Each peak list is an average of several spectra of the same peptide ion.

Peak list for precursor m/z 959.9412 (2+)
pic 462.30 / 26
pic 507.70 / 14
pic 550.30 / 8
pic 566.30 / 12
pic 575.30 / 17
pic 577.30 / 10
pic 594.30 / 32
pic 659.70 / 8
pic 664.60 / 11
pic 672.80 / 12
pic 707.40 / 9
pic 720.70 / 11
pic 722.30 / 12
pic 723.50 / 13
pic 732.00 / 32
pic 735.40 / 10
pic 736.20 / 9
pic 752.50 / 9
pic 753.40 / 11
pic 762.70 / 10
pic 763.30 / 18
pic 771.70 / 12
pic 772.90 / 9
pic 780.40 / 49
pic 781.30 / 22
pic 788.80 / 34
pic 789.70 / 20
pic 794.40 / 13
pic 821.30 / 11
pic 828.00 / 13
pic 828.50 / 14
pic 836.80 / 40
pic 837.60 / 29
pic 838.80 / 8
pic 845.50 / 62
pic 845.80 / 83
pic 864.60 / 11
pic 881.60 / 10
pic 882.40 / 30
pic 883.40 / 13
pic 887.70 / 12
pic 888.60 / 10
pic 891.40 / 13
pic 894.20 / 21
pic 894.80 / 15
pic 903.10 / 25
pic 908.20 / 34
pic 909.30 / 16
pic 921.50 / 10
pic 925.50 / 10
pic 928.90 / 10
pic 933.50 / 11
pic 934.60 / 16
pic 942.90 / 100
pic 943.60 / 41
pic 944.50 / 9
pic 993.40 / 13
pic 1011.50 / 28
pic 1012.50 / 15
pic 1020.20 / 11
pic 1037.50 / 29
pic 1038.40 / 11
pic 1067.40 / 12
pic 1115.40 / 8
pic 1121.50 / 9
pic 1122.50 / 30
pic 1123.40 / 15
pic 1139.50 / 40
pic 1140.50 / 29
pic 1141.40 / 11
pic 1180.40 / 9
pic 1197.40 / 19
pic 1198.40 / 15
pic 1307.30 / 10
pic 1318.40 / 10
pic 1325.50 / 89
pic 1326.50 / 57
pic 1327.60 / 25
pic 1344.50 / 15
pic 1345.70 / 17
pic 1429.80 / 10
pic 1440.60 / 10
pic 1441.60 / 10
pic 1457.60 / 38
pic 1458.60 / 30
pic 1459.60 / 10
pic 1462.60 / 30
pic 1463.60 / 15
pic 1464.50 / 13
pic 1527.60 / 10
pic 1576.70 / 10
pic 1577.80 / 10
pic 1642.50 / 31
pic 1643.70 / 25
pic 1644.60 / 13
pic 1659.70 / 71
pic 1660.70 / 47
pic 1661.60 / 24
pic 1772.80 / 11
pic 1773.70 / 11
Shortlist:
* NDINHWQEC(cam)FISDLK: 99%
PTMs: carbamidomethylation on C9
Calculated mass: 1917.8679 Da
Matched intensity: 58%
Source protein: Trehalose-6-phosphate synthase (otsA, P31677)
Taxon: Escherichia coli
Order taken from the database: S12-D13
Marked peaks:
462.30: y4
575.30: y5 +I
722.30: y6 +F
882.40: y7 +C(cam)
1011.50: y8 +E
1139.50: y9 +Q
1325.50: y10 +W
1462.60: y11 +H
732.00: y11^2
1576.70: y12 +N
788.80: y12^2
845.80: y13^2 +I
903.10: y14^2 +D
594.30: b5
780.40: b6 +W
908.20: b7 +Q
1037.50: b8 +E
1197.40: b9 +C(cam)
1344.50: b10 +F
1457.60: b11 +I
1659.70: b13 +SD
1772.80: b14 +L
993.40: y8-18
1121.50: y9-18
1122.50: y9-17
577.30: b5-17
763.30: b6-17
891.40: b7-17
1180.40: b9-17
1440.60: b11-17
1527.60: b12-17
566.30: a5
781.30: b6+i
883.40: y7+i
909.30: b7+i
1012.50: y8+i
1038.40: b8+i
1123.40: y9-17+i
1140.50: y9+i
1198.40: b9+i
1326.50: y10+i
1441.60: b11-17+i
1458.60: b11+i
1463.60: y11+i
1577.80: y12+i
1660.70: b13+i
1773.70: b14+i

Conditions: Sample from Escherichia coli. Fragmentation was done with CID. Fragment tolerance: 0.5 m/z.